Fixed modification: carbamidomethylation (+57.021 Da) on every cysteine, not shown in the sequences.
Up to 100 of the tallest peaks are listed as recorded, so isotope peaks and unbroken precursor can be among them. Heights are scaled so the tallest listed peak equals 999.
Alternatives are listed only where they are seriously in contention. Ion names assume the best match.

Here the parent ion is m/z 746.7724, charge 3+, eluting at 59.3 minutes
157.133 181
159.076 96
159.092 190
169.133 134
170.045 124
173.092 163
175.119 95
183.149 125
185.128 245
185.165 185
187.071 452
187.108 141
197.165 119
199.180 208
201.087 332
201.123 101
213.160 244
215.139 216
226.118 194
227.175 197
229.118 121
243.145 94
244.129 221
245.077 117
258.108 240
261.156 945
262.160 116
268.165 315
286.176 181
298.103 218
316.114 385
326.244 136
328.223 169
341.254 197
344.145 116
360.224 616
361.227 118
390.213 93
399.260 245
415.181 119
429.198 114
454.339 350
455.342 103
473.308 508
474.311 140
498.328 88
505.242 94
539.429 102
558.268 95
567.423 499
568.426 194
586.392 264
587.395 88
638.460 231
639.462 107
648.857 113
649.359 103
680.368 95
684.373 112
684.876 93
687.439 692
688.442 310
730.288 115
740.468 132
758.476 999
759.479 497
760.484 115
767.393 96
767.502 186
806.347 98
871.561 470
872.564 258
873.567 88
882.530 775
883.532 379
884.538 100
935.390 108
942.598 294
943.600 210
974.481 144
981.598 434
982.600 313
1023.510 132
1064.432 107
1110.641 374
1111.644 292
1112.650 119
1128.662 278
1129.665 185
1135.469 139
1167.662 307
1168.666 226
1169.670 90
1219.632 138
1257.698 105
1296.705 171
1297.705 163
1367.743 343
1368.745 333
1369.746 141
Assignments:
- 261.156: y2 +NK
- 360.224: y3 +V
- 473.308: y4 +L
- 586.392: y5 +L
- 687.439: y6 +T
- 758.476: y7 +A
- 871.561: y8 +L
- 942.598: y9 +A
- 1128.662: y11 +GE
- 1257.698: y12 +E
- 341.254: b3 +KLV
- 454.339: b4 +I
- 567.423: b5 +I
- 638.460: b6 +A
- 767.502: b7 +E
- 882.530: b8 +D
- 981.598: b9 +V
- 1110.641: b10 +E
- 1167.662: b11 +G
- 1296.705: b12 +E
- 648.857: b12^2
- 1367.743: b13 +A
- 684.373: b13^2
- 243.145: y2-H2O
- 244.129: y2-NH3
- 740.468: y7-H2O
- 539.429: a5
- 157.133: IA-CO internal
- 159.076: EG-CO internal
- 173.092: AT internal
- 185.128: IA internal
- 185.165: LV-CO internal
- 187.071: EG internal
- 199.180: II-CO internal
- 201.087: AE internal
- 201.123: VE-CO internal
- 213.160: LV internal
- 215.139: TL internal
- 227.175: II internal
- 229.118: VE internal
- 245.077: ED internal
- 258.108: GEA internal
- 268.165: LAT-H2O internal
- 286.176: LAT internal
- 298.103: AED-H2O internal
- 316.114: AED internal
- 326.244: LVI internal
- 328.223: TLL internal
- 344.145: EDV internal
- 399.260: LATL internal
- 415.181: AEDV internal
- 429.198: IAED internal
- 262.160: y2 iso1
- 361.227: y3 iso1
- 455.342: b4 iso1
- 474.311: y4 iso1
- 568.426: b5 iso1
- 587.395: y5 iso1
- 639.462: b6 iso1
- 649.359: b12^2 iso1
- 684.876: b13^2 iso1
- 688.442: y6 iso1
- 759.479: y7 iso1
- 760.484: y7 iso2
- 872.564: y8 iso1
- 873.567: y8 iso2
- 883.532: b8 iso1
- 884.538: b8 iso2
- 943.600: y9 iso1
- 982.600: b9 iso1
- 1111.644: b10 iso1
- 1112.650: b10 iso2
- 1129.665: y11 iso1
- 1168.666: b11 iso1
- 1169.670: b11 iso2
- 1297.705: b12 iso1
- 1368.745: b13 iso1
- 1369.746: b13 iso2
Potential peptides:
1. KLVIIAEDVEGEALATLLVNK, probability 99%
Modified residues: none
Molecular formula: C101H176N24O32
Calculated monoisotopic mass: 2237.2882 Da
Cleavages seen: 17 of 20
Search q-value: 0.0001
Precursor neutral mass: 2237.295 Da
Order not fixed by the main ion series: K1-V3, N20-K21

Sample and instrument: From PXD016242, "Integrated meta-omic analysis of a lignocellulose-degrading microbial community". Sample details: organism: SEM1b microbial consortium (Ruminiclostridium thermocellum, Coprothermobacter proteolyticus, Methanothermobacter thermautotrophicus and others); material: cells from culture; medium: spruce cellulose medium; time: 23 h. The digestion used trypsin. Instrument: Q Exactive (fragmentation by HCD).